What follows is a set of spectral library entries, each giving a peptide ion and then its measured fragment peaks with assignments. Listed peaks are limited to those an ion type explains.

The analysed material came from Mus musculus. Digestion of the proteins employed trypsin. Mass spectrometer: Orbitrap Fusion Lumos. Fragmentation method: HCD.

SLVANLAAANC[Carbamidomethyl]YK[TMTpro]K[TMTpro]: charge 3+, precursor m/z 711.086
[173.129 0.68] "a2"
[186.087 0.17] "int(AN)"
[201.123 0.80] "b2"
[228.135 0.15] "int(NL)"
[285.156 0.15] "int(VAN)"
[299.172 0.21] "int(ANL)"
[300.192 0.37] "b3"
[305.215 0.24] "intact tag"
[353.218 0.09] "b4-H2O"
[442.315 0.11] "y2(2+)"
[451.320 0.59] "y1"
[468.245 0.16] "b5-NH3"
[523.848 0.17] "y3(2+)"
[603.862 0.27] "y4(2+)"
[652.372 0.11] "b7-NH3"
[660.884 0.49] "y5(2+)"
[696.403 0.52] "y6(2+)"
[731.921 0.71] "y7(2+)"
[767.440 1.00] "y8(2+)"
[823.982 0.21] "y9(2+)"
[881.005 0.19] "y10(2+)"
[916.523 0.12] "y11(2+)"
P(correct): 90%

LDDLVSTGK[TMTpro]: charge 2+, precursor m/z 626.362
[185.165 0.05] "int(LV-CO)"
[201.124 0.13] "a2"
[213.160 0.05] "int(LV)"
[229.119 0.22] "b2"
[231.062 0.02] "int(DD)"
[305.215 0.10] "intact tag"
[316.151 0.04] "a3"
[326.135 0.03] "b3-H2O"
[328.187 0.04] "int(DLV)"
[344.146 1.00] "b3"
[415.219 0.02] "int(DLVS)"
[429.235 0.20] "a4"
[443.214 0.10] "int(DDLV)"
[451.321 0.17] "y1"
[457.230 0.11] "b4"
[508.342 0.37] "y2"
[609.391 0.26] "y3"
[678.411 0.06] "y4-H2O"
[696.422 0.98] "y4"
[777.476 0.02] "y5-H2O"
[795.491 0.26] "y5"
P(correct): 99%

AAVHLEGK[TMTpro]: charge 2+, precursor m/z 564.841
[110.071 0.80] "immonium H"
[143.082 0.05] "b2"
[209.140 0.07] "int(VH-CO)"
[223.156 0.23] "int(HL-CO)"
[237.135 0.13] "int(VH)"
[251.151 0.30] "int(HL)"
[305.215 0.14] "intact tag"
[350.219 0.07] "int(VHL)"
[351.215 0.35] "a4"
[362.183 0.08] "int(HLE-H2O)"
[379.209 0.48] "b4"
[380.195 0.05] "int(HLE)"
[444.268 0.47] "y5(2+)"
[451.321 0.18] "y1"
[464.300 0.15] "a5"
[492.294 0.21] "b5"
[508.341 0.68] "y2"
[619.374 0.13] "y3-H2O"
[621.337 0.10] "b6"
[637.385 1.00] "y3"
[750.470 0.80] "y4"
[887.528 0.13] "y5"
P(correct): 99%